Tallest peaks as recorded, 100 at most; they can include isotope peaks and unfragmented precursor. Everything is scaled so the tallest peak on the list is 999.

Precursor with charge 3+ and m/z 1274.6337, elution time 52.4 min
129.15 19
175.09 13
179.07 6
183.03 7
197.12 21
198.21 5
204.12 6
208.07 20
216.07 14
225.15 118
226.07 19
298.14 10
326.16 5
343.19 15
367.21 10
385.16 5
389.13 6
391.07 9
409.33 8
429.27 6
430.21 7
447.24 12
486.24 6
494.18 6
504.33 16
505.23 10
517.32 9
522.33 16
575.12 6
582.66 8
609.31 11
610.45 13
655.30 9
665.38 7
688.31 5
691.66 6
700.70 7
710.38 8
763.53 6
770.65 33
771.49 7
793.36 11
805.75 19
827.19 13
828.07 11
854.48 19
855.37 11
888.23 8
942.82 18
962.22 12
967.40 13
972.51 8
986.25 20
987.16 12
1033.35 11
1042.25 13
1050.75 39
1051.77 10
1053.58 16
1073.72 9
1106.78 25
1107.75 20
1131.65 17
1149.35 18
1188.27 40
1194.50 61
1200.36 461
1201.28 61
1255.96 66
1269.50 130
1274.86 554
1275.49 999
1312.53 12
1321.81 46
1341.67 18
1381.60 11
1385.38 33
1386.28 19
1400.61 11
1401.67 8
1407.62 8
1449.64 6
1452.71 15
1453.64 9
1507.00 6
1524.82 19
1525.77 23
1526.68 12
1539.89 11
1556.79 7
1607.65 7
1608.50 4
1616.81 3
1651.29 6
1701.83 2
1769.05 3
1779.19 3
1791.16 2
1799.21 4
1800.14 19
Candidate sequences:
1. SHPSLSTTNQQMSPIIQSGSSKPSPIYISSYSSPAR with an M+1 precursor, probability 20%
2. SHPSLSTTNQQMSPIIQ[+0.9840]SGSSKPSPIYISSYSSPAR, probability 5%
3. something else, probability 75%
Observed mass: 3820.879 Da (M+1 peak)
Peaks accounted for, assuming the first: y1 175.09, a2 197.12, b2 225.15, y3 343.19, b5-H2O 504.33, b5 522.33, b6 609.31, y15^2 827.19, y8 854.48, y8+i 855.37, y18^2 942.82, y9 967.40, y19^2 986.25, b10 1053.58, y21^2 1106.78, b22^2 1149.35, b12 1312.53, b13-H2O 1381.60, y14 1524.82

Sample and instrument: The biological source of the sample is Mus musculus. Conditions of this sample: strain: TX1072 female embryonic stem cell line or derived clone; material: embryonic stem cell nuclear extract; extract: anti-FLAG immunoprecipitation, on-bead digest. Cleaved with trypsin. Fragment spectra were generated by HCD and measured on Orbitrap Fusion. The fragment scans are low resolution (about ±0.5 m/z).